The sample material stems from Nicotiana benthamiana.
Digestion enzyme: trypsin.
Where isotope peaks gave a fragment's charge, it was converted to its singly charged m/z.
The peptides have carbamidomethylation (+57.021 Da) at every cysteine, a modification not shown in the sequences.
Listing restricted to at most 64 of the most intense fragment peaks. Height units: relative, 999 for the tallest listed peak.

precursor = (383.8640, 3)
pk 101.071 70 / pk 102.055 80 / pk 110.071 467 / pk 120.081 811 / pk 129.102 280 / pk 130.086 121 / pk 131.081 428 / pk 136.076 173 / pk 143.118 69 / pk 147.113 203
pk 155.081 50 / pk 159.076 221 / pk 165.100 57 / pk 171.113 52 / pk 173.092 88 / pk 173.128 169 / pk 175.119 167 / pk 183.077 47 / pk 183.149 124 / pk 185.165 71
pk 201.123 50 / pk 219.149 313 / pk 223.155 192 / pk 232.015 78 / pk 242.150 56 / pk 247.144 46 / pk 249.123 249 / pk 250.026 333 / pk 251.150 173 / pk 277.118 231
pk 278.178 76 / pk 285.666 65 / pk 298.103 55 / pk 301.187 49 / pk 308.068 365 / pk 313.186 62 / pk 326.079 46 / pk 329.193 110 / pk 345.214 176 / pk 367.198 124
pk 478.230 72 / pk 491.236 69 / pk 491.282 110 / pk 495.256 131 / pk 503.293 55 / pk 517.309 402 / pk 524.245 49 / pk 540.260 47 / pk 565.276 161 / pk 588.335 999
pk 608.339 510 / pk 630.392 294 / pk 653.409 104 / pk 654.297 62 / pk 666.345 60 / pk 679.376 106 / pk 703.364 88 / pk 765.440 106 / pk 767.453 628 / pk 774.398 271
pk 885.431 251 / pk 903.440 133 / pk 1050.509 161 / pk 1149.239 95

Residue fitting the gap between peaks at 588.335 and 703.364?
The step is 115.029; aspartate (D) has residue mass 115.027 and matches it.

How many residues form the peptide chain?
Number of residues: 10.

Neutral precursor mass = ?
(m/z − 1.00728) × 3 = 1148.570 Da.

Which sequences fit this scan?
VFEADPSKEK (0.99)

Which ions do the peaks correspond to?
immonium E = 102.055, immonium F = 120.081, y1-H2O = 129.102, y1-NH3 = 130.086, y1 = 147.113, a2 = 219.149, b2 = 247.144, y5-H2O²⁺ = 285.666, internal PSK = 313.186, y4 = 491.282, y5 = 588.335, y6 = 703.364, y7 = 774.398, y8-H2O = 885.431, y8 = 903.440, y9 = 1050.509